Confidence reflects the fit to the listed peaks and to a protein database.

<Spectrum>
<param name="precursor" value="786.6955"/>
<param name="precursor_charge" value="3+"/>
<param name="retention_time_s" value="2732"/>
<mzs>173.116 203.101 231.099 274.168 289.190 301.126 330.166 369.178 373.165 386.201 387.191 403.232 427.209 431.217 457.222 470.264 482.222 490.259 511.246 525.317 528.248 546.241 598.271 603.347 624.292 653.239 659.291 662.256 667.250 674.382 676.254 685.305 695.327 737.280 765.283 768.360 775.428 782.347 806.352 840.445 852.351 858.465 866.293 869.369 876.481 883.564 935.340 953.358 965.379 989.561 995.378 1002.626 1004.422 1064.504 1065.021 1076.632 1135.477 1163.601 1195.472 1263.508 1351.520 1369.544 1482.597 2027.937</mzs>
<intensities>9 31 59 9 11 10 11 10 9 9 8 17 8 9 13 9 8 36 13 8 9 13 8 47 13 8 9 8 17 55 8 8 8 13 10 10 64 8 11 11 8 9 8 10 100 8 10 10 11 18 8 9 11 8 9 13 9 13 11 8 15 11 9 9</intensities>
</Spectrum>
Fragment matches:
| m/z | ion |
|---|---|
| 876.481 | y9 |
| 775.428 | y8 |
| 231.099 | b2 |
| 674.382 | y7 |
| 603.347 | y6 |
| 490.259 | y5 |
| 203.101 | a2 |
| 989.561 | y10 |
| 403.232 | y4 |
| 1351.520 | b13-18 |
| 546.241 | b5 |
| 1369.544 | b13 |
| 1195.472 | b11 |
| 330.166 | b3 |
| 289.190 | y3 |
| 869.369 | b17-18^2 |
| 858.465 | y9-18 |
| 386.201 | y4-17 |
| 431.217 | b4 |
| 1482.597 | b14 |
| 676.254 | b13-18^2 |
| 1064.504 | y21^2 |
| 995.378 | b9 |
Rank 1: TEVTDC[Methylthio]KGDAESSLTTALSNAAK - 99%
PTMs: methylthio (MMTS) blocking on C6
Molecular formula: C94H160N26O40S2
Monoisotopic mass: 2357.0727 Da
Mass error: -3.4 ppm
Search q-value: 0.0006
Order taken from the database: T1-E2, C6-D9, A10-E11, A21-K23

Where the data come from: Cleavage enzyme: trypsin. Data acquired on TripleTOF 5600.